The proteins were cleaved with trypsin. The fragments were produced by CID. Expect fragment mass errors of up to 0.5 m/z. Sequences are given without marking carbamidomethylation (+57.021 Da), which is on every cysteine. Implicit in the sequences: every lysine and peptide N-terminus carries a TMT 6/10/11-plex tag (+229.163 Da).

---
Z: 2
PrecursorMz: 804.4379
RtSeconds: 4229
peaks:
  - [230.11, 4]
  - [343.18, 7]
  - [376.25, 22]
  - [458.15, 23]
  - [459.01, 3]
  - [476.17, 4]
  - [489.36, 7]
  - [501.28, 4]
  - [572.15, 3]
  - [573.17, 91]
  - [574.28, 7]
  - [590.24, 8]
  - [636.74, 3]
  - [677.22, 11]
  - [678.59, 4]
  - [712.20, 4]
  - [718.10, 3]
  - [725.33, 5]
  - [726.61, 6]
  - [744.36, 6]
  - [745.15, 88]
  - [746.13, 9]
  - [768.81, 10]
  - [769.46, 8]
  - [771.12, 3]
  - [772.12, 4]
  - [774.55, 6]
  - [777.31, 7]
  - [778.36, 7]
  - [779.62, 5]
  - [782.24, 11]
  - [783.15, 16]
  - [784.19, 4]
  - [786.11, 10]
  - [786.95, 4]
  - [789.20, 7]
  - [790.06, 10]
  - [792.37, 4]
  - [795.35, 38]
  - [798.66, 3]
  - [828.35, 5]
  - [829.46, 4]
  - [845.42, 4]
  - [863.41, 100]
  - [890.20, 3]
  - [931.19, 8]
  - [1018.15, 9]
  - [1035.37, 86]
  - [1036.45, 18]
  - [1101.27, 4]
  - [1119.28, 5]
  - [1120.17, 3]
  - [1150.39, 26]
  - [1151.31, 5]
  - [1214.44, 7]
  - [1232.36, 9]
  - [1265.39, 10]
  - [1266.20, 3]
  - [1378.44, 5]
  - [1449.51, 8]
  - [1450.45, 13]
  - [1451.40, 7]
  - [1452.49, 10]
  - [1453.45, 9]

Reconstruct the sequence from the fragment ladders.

Precursor m/z 804.4379, charge 2+, neutral mass 1606.861 Da.

The y series is read from the C-terminus and starts from water plus a proton (19.018):
y1 376.25: +357.23 = K(+229.16)
y3 590.24: +213.99 = possibly D + V, or L/I + T
y4 677.22: +86.98 = S
y5 863.41: +186.19 = W
y7 1035.37: +171.96 = possibly A + T, or D + G
y8 1150.39: +115.02 = D
y9 1265.39: +115.00 = D
Delta mass, final y ion to intact peptide (MH+): 342.48 = L/I with the terminal +229.16

b-ion ladder, read starting at the N-terminus, from a single proton (1.007):
b1 343.18: +342.17 = L/I with the terminal +229.16
b2 458.15: +114.97 = D
b3 573.17: +115.02 = D
b5 745.15: +171.98 = possibly A + T, or D + G
b6 931.19: +186.04 = W
b7 1018.15: +86.96 = S
b8 1119.28: +101.13 = T
b9 1232.36: +113.08 = L/I
Final b -> MH+ less water: 357.50 = K(+229.16)

That gives LDD[171.98]WSTLK; these steps do not settle the rest. Mass does not tell L from I, so L stands for either.

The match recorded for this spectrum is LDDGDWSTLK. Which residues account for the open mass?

Gap 171.98 -> GD (172.048)
Its calculated mass is 1606.861 Da, and the precursor gives 1606.861.

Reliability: 99%
Peak assignments:
863.41  y5
573.17  b3
745.15  b5
1035.37  y7
795.35  parent-H2O++
1150.39  y8
458.15  b2
376.25  y1
1036.45  y7 isotope
677.22  y4
1265.39  y9
1018.15  b7
746.13  b5 isotope
1232.36  b9
931.19  b6
590.24  y3
1214.44  b9-H2O
574.28  b3 isotope
343.18  b1
1151.31  y8 isotope
1119.28  b8
1101.27  b8-H2O
845.42  y5-H2O
1266.20  y9 isotope
572.15  y3-H2O
459.01  b2 isotope
1120.17  b8 isotope